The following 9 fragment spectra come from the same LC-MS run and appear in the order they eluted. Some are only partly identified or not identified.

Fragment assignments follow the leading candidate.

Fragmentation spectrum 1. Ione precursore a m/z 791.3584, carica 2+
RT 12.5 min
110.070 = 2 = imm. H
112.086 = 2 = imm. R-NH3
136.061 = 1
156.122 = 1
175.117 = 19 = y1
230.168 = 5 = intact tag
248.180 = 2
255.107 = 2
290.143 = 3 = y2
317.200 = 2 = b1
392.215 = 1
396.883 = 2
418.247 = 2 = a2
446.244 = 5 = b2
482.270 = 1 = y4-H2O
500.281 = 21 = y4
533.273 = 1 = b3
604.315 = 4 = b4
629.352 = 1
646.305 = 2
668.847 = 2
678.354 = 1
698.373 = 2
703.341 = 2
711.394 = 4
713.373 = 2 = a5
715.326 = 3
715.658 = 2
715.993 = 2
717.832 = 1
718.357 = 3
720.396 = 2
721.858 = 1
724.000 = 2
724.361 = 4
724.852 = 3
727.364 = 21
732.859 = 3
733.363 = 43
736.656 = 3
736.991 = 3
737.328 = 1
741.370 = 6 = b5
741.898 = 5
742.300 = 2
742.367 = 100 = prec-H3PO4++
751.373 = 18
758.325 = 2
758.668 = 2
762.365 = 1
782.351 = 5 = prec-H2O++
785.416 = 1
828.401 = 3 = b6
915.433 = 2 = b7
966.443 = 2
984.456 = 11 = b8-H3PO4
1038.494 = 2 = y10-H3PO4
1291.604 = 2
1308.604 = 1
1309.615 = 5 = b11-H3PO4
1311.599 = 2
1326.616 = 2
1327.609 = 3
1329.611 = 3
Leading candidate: (tmt)-SESAHSSS(ph)PIDR [98%]

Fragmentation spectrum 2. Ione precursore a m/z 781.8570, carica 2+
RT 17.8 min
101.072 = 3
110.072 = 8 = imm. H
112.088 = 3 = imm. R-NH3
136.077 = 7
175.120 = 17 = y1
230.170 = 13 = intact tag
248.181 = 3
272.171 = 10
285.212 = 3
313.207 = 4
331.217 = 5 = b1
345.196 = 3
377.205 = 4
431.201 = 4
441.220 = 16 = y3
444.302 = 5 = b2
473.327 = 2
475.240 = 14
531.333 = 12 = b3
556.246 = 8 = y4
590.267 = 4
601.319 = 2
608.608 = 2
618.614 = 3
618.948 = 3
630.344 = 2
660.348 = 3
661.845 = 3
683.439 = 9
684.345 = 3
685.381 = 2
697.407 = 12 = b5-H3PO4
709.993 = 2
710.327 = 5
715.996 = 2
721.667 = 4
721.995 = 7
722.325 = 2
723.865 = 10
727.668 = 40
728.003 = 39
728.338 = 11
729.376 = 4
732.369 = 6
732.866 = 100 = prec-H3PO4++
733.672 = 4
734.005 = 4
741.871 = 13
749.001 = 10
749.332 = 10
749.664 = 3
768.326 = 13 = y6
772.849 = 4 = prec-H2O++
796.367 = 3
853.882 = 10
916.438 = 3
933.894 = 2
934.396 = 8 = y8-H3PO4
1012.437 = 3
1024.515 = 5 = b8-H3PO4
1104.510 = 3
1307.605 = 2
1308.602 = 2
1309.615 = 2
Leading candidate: (tmt)-TLSPS(ph)PDDHER [99%]

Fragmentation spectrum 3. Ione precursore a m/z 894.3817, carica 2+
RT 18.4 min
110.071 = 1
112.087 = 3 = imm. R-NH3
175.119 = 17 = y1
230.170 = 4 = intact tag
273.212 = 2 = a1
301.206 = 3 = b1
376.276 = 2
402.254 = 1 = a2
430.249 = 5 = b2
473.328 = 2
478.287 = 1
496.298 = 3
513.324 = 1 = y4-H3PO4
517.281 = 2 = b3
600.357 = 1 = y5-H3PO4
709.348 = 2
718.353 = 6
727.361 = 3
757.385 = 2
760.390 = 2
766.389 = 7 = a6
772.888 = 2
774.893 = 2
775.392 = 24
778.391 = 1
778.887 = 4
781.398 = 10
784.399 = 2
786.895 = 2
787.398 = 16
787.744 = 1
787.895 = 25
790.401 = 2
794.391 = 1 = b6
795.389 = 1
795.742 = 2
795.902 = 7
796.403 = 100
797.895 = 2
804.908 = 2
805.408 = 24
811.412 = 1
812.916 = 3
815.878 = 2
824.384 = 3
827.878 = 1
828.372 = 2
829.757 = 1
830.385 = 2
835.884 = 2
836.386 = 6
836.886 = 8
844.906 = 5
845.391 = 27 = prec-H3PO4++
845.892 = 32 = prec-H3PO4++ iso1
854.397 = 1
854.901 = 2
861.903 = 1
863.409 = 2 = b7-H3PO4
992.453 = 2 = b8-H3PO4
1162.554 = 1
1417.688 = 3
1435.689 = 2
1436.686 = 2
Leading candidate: (tmt)-AESGYGS(ph)ESS(ph)LRR [75%]; or (tmt)-AESGYGS(ph)ES(ph)SLRR [15%]
Same sequence; the site is what is uncertain.

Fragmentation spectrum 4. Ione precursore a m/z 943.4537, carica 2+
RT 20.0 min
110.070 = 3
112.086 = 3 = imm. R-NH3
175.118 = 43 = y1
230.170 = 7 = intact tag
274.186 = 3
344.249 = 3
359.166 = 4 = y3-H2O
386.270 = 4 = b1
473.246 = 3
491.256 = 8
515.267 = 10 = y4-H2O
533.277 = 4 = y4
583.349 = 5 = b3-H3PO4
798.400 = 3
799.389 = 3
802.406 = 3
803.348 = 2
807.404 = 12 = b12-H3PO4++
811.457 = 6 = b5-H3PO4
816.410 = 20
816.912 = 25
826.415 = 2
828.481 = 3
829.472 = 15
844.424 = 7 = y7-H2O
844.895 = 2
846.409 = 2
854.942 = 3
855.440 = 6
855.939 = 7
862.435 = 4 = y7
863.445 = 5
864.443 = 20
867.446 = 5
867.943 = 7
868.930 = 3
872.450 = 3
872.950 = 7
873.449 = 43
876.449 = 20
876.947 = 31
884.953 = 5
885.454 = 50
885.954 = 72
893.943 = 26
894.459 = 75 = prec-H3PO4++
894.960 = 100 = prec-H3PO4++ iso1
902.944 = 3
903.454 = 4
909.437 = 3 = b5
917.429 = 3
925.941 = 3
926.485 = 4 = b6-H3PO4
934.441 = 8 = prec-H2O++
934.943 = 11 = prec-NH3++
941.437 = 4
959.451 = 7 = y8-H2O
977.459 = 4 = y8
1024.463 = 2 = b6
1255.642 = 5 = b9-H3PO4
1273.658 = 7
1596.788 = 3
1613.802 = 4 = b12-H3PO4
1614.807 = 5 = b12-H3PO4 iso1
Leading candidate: (tmt)-RNT(ph)LDDTLDRSDR [45%]; or (tmt)-RNTLDDTLDRS(ph)DR [45%]; or (tmt)-RNTLDDT(ph)LDRSDR [10%]
Same sequence; the site is what is uncertain.

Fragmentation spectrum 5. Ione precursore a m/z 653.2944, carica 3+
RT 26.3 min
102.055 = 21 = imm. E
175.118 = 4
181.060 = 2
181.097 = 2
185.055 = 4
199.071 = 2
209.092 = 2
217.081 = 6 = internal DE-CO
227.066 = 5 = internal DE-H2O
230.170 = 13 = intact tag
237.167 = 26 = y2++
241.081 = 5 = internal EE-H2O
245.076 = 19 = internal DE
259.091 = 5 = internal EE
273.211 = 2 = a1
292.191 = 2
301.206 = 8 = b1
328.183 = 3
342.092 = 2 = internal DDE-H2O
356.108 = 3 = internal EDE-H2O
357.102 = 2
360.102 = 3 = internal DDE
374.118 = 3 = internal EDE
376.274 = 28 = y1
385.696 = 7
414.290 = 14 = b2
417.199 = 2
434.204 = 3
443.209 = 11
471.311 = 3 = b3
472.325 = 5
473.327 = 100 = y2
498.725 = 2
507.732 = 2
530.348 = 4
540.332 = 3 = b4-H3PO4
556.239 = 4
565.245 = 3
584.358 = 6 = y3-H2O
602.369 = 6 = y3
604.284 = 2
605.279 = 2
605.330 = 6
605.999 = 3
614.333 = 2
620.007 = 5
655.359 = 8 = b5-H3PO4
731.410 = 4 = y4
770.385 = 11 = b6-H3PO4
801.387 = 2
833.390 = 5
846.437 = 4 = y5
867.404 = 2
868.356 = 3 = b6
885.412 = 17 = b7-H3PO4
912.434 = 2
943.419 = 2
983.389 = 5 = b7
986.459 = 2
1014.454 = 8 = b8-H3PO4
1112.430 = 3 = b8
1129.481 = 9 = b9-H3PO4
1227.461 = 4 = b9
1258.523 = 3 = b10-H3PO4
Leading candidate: (tmt)-ALGS(ph)DDDEDEEPK(tmt) [99%]

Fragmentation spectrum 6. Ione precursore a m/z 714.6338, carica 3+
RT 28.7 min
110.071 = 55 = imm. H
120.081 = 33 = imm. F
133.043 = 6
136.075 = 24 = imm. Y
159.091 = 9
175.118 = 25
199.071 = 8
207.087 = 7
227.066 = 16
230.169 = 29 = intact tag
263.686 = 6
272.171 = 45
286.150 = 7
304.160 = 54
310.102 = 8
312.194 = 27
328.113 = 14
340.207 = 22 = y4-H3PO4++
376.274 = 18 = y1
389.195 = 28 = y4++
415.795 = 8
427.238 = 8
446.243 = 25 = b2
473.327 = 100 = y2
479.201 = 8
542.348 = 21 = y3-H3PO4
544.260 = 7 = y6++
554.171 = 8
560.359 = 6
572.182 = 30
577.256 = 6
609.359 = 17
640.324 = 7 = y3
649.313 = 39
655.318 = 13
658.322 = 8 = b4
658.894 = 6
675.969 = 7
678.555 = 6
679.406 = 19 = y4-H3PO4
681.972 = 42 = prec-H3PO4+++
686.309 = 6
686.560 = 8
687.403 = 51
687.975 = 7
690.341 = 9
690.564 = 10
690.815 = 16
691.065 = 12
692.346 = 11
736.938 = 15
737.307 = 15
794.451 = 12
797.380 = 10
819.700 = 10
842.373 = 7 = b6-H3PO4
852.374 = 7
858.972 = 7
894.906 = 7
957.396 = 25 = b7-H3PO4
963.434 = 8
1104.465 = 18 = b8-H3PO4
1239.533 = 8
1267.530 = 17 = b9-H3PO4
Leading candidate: (tmt)-SEPDS(ph)DDFYHS(ph)PK(tmt) [99%]

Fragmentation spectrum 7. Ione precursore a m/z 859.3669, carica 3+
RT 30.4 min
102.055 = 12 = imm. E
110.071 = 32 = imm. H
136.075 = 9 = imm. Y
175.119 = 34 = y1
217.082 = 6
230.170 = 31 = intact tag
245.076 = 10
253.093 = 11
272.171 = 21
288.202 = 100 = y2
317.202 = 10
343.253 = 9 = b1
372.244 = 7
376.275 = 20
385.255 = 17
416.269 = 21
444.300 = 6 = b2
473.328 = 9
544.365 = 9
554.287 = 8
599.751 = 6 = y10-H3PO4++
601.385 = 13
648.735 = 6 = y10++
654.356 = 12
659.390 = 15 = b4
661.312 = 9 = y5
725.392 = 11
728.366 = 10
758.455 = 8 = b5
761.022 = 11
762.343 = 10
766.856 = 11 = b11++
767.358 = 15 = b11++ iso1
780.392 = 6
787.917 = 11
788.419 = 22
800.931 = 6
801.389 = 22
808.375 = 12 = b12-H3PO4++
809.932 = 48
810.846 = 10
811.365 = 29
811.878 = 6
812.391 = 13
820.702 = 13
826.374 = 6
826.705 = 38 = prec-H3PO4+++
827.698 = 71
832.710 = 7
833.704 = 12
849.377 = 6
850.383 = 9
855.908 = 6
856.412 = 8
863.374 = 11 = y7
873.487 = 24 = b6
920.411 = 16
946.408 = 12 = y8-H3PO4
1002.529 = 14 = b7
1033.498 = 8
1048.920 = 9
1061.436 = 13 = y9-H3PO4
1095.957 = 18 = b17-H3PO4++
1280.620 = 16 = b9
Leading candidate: (tmt)-ITSQVDEYDHDT(ph)SDEEDIR [95%]

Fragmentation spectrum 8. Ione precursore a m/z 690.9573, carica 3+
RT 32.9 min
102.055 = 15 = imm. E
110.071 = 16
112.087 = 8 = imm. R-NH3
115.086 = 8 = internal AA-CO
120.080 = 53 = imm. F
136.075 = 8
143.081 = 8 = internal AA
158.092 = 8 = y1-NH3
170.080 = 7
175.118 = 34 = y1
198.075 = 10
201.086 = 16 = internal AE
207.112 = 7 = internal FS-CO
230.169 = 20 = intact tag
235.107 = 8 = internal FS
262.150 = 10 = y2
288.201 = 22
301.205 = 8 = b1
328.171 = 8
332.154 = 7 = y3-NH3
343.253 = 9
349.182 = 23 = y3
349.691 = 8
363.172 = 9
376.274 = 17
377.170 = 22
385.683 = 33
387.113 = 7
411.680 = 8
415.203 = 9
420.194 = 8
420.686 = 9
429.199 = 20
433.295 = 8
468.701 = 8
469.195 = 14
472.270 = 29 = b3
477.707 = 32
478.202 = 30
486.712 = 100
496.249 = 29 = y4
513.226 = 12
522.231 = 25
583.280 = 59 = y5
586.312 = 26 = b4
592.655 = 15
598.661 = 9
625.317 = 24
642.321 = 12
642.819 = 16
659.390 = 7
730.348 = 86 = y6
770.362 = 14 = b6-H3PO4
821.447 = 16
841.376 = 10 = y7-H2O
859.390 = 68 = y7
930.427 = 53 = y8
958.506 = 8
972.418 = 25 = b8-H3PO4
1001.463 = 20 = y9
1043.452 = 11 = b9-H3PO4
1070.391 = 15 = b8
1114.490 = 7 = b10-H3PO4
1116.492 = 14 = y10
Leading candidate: (tmt)-AGNNS(ph)DSDAAEFSFSSR [98%]

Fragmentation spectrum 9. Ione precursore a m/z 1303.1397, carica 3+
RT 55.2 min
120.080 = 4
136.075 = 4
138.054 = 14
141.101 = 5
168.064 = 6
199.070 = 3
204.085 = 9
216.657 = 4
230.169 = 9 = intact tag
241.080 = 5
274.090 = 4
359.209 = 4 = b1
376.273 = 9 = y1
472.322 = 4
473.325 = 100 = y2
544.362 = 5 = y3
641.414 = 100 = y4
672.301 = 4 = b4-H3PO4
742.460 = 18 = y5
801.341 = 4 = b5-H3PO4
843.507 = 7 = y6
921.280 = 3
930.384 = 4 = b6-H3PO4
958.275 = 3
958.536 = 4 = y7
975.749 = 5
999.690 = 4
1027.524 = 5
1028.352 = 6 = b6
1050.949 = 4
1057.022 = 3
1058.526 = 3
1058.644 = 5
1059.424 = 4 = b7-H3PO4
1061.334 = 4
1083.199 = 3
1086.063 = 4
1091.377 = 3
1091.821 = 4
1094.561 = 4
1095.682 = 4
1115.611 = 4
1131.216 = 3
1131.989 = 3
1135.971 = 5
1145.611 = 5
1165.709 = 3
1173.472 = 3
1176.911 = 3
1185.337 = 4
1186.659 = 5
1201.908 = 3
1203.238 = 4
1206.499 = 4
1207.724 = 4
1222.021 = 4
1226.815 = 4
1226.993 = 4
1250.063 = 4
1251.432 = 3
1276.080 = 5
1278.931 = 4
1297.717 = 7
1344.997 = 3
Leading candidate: (tmt)-EES(ph)DEEEDDDEEEDDS(ph)EEEEM(ox)DTTPAPK(tmt) [90%]

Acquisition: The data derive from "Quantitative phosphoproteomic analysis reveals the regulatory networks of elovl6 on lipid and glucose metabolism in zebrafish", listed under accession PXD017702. The analysed material came from Danio rerio. Experimental condition: material: liver; extract: IMAC phosphopeptide enrichment; tmt mix: wild type and elovl6 knockout livers. Protein digestion was performed with trypsin. Precursors were fragmented using HCD; instrument: Q Exactive Plus.